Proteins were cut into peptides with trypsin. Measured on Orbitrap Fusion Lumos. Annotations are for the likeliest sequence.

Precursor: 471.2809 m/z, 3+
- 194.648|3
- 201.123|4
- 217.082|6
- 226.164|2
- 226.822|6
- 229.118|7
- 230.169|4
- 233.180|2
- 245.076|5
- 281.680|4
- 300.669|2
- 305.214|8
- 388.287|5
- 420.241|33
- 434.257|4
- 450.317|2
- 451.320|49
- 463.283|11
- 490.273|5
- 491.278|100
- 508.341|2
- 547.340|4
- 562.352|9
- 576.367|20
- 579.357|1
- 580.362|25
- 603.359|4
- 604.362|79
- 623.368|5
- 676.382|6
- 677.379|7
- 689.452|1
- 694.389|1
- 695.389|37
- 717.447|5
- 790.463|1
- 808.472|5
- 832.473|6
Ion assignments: internal-LD-CO (201.123); internal-DE-CO (217.082); y1^2+ (226.164); internal-LD (229.118); internal-DE (245.076); y2-H2O^2+ (281.680); whole tag (305.214); b1 (420.241); y1 (451.320); a2 (463.283); b2 (491.278); y2-H2O (562.352); a3 (576.367); y2 (580.362); b3 (604.362); y3-H2O (677.379); a4 (689.452); y3 (695.389); b4 (717.447); y4-H2O (790.463); y4 (808.472); b5 (832.473)
Likeliest peptide: (+304.21)-DAILDEK(+304.21)
Est. probability: 99%
Elemental formula: C50[13C]14H108N10[15N]4O20
Precursor error: -0.5 ppm
Backbone bonds with an ion: 6 of 6